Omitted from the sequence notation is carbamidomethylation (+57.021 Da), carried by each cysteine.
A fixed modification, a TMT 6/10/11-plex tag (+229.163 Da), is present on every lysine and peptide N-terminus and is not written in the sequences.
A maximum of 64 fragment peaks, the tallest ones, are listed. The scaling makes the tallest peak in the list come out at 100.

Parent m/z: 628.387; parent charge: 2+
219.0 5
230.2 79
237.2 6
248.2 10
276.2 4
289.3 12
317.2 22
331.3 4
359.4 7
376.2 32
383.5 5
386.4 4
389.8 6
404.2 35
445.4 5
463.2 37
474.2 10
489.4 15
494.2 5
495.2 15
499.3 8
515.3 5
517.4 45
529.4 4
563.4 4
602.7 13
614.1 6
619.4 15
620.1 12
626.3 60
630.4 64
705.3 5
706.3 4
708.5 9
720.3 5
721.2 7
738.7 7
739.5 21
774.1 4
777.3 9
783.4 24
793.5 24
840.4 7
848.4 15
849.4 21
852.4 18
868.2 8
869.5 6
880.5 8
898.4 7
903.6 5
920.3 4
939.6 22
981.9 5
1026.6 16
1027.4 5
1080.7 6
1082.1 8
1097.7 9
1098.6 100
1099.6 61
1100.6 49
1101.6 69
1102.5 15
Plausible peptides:
  SSLIYSK [0.99]
Molecular formula: C52[13C]8H100N10[15N]2O16
Calculated mass: 1254.7589 Da
Intensity explained: 40%
Bonds covered: 6 of 6
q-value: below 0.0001
From protein: Trehalase (Treh, Q9JLT2)
Position in protein: 150-156
Peak labels: 289.3 -> a1; 317.2 -> b1; 359.4 -> y1-NH3; 376.2 -> y1 or a2; 386.4 -> b2-H2O; 404.2 -> b2; 445.4 -> y2-H2O; 463.2 -> y2; 489.4 -> a3; 499.3 -> b3-H2O; 517.4 -> b3; 619.4 -> prec-H2O++; 626.3 -> y3; 630.4 -> b4; 739.5 -> y4; 793.5 -> b5; 852.4 -> y5; 880.5 -> b6; 939.6 -> y6

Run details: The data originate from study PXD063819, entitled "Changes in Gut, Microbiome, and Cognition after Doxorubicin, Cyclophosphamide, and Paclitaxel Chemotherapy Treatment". Origin (species): Mus musculus. Mice were treated with chemotherapy (doxorubicin, cyclophosphamide and paclitaxel) to relate intestinal inflammation, gut microbiome changes and cognitive changes. Proteins were quantified in one TMT multiplex combining treated and control samples, split into basic-pH super-fractions. The peptides come from proteins digested with trypsin. Instrument: Orbitrap Eclipse. Fragment masses are of low resolution, good to about 0.5 m/z.